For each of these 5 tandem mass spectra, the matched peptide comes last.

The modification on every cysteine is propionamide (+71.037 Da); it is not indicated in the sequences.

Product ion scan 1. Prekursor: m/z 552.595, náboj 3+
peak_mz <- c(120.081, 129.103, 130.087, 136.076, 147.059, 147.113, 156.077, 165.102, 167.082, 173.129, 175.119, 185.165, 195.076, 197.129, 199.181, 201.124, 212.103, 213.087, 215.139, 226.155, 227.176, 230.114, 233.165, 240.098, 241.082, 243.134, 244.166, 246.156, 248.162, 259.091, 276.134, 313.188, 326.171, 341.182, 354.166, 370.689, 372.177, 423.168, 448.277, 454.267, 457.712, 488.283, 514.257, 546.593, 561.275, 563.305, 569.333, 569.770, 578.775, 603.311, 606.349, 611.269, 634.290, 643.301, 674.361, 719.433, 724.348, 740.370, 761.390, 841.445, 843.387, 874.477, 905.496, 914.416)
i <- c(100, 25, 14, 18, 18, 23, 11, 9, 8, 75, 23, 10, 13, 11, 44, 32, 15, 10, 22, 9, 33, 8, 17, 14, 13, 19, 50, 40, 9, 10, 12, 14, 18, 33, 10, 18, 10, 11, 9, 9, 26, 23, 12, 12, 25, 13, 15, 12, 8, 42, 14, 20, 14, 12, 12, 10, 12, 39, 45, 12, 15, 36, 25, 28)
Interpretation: QELEEICHDLEAR 99%
Monoisotopic mass: 1654.7621 Da
Explained intensity: 30%
Cleavages seen: 9 of 12
Organism: Homo sapiens
Fragment assignments: 175.119 y1, 230.114 a2, 240.098 b2-H2O, 241.082 b2-NH3, 246.156 y2, 354.166 b3-NH3, 370.689 y6^2, 372.177 int ELE, 457.712 y7^2, 488.283 y4, 514.257 y8^2, 546.593 parent-H2O^3, 569.770 y9-H2O^2, 578.775 y9^2, 603.311 y5, 611.269 b5-H2O, 634.290 y10-H2O^2, 643.301 y10^2, 724.348 b6-H2O, 740.370 y6, 914.416 y7

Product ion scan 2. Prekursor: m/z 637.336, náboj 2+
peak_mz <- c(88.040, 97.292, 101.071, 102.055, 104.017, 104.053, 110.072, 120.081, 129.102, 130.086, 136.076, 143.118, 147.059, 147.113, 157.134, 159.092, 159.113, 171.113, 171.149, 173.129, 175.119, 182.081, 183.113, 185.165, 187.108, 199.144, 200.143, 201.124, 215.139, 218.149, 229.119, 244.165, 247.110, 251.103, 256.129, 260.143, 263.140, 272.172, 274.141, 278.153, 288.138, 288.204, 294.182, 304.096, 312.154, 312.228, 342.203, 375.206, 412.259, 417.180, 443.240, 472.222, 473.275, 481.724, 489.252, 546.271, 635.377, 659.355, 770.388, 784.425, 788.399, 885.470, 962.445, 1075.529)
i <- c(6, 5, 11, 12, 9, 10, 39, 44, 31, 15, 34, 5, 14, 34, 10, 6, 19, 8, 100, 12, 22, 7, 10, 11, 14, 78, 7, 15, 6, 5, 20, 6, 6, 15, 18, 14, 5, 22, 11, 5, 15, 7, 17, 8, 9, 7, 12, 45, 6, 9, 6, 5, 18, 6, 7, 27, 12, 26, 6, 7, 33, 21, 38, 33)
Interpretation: VVLCELGNPMK 99%
Monoisotopic mass: 1272.6570 Da
Explained intensity: 52%
Cleavages seen: 9 of 10
Organism: Homo sapiens
Fragment assignments: 102.055 immonium E, 104.053 immonium M, 129.102 y1-H2O, 130.086 y1-NH3, 143.118 int LG-CO, 147.113 y1, 171.113 int LG, 171.149 a2, 199.144 b2, 260.143 y2-H2O, 278.153 y2, 288.138 int LC, 304.096 int CE, 312.228 b3, 375.206 y3, 417.180 int LCE, 472.222 y4-NH3, 481.724 y8^2, 489.252 y4, 546.271 y5, 659.355 y6, 770.388 y7-H2O, 788.399 y7, 962.445 y8, 1075.529 y9

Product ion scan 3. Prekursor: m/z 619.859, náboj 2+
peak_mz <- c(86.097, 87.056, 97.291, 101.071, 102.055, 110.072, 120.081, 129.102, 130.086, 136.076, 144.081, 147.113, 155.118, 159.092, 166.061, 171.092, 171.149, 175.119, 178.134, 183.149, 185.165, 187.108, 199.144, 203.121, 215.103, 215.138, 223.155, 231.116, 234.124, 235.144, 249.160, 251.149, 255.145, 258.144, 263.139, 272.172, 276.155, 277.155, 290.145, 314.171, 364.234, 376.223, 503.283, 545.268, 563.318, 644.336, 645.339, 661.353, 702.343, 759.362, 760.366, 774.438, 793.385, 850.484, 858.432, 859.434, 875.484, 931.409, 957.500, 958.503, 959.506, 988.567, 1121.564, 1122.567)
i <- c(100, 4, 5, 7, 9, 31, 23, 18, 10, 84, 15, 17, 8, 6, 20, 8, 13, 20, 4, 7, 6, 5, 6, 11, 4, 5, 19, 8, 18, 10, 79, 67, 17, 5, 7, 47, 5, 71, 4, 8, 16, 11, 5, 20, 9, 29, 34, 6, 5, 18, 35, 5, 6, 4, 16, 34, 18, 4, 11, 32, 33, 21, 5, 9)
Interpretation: LHLTLSANLEK 99%
Monoisotopic mass: 1237.7030 Da
Explained intensity: 31%
Cleavages seen: 9 of 10
Organism: Homo sapiens
Fragment assignments: 86.097 immonium L/I, 87.056 immonium N, 102.055 immonium E, 110.072 immonium H, 129.102 y1-H2O, 130.086 y1-NH3, 147.113 y1, 223.155 a2, 251.149 b2, 258.144 y2-H2O, 276.155 y2, 364.234 b3, 503.283 y4, 563.318 y10^2, 661.353 y6, 774.438 y7, 850.484 b8, 875.484 y8, 988.567 y9

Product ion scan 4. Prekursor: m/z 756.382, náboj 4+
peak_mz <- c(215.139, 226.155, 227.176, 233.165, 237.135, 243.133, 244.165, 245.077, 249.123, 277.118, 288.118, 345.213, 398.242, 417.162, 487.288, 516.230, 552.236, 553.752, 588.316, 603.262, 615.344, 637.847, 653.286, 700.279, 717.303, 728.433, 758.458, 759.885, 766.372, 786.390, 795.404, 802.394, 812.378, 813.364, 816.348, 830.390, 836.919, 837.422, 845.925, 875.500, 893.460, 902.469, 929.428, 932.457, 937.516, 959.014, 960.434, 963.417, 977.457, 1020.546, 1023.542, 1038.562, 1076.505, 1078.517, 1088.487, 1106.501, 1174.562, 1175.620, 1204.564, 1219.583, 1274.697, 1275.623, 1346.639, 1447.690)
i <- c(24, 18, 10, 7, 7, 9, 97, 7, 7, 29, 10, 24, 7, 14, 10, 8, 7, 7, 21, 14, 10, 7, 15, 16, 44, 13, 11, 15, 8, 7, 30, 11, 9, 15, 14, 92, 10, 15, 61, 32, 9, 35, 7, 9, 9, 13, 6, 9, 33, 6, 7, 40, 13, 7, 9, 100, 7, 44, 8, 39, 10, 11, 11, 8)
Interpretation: KSEEENLFEIITADEVHYFLQAATPK 99%
Monoisotopic mass: 3021.4971 Da
Explained intensity: 86%
Cleavages seen: 19 of 25
Organism: Homo sapiens
Fragment assignments: 215.139 int IT, 226.155 y2-H2O, 227.176 int II, 237.135 int VH, 243.133 int EI, 244.165 y2, 245.077 int DE, 249.123 int FE-CO, 277.118 int FE, 288.118 int TAD, 345.213 y3, 398.242 y4-H2O, 417.162 int TADE, 487.288 y5, 553.752 b9^2, 588.316 y10^2, 603.262 b5, 615.344 y6, 637.847 y11^2, 700.279 b6-NH3, 717.303 b6, 728.433 y7, 759.885 y13^2, 786.390 y14-H2O^2, 795.404 y14^2, 802.394 a7, 812.378 b7-H2O, 813.364 b7-NH3, 830.390 b7, 836.919 y15-H2O^2, 837.422 y15-NH3^2, 845.925 y15^2, 875.500 y8, 893.460 y23^3, 902.469 y16^2, 959.014 y17^2, 960.434 b8-NH3, 977.457 b8, 1020.546 y9-H2O, 1023.542 y18^2, 1038.562 y9, 1088.487 b9-H2O, 1106.501 b9, 1175.620 y10, 1219.583 b10, 1274.697 y11

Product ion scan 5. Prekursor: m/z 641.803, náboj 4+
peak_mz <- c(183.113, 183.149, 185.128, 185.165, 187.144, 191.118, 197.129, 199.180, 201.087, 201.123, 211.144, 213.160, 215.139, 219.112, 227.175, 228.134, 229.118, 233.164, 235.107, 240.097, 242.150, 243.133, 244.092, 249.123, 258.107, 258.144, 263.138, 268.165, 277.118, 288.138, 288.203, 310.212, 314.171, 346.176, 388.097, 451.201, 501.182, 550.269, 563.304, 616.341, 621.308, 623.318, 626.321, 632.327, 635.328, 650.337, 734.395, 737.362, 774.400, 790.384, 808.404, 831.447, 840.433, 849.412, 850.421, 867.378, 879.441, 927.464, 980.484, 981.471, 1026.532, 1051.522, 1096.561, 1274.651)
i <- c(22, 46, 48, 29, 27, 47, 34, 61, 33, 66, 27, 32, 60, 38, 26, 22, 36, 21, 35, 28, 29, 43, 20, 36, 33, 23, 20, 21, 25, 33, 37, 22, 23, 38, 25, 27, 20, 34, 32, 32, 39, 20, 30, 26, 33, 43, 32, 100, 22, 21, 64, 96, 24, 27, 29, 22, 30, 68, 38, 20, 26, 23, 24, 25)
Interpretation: LCYVALDFEQEMATAASSSSLEK 99%
Monoisotopic mass: 2563.1822 Da
Explained intensity: 28%
Cleavages seen: 13 of 22
Fragment assignments: 258.144 y2-H2O, 288.138 b2, 451.201 b3, 550.269 b4, 563.304 y5, 621.308 b5, 632.327 y6-H2O, 650.337 y6, 734.395 b6, 737.362 y7, 790.384 y8-H2O, 808.404 y8, 849.412 b7, 850.421 b7 13C, 879.441 y9, 980.484 y10, 1051.522 y11

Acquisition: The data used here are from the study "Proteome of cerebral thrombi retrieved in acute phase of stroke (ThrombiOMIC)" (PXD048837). The sample derives from Homo sapiens. Proteomic profiling of cerebral thrombi retrieved by mechanical thrombectomy from acute ischemic stroke patients with large vessel occlusion, aimed at finding biomarkers of clinical outcome and understanding stroke physiopathology. Thrombus lysates were separated into gel portions (130-40 kDa and 40-15 kDa) and analysed by label-free LC-MS/MS; these runs are the 130-40 kDa portion of six thrombi. The proteins were cleaved with trypsin. Spectra were recorded on Q Exactive using HCD fragmentation.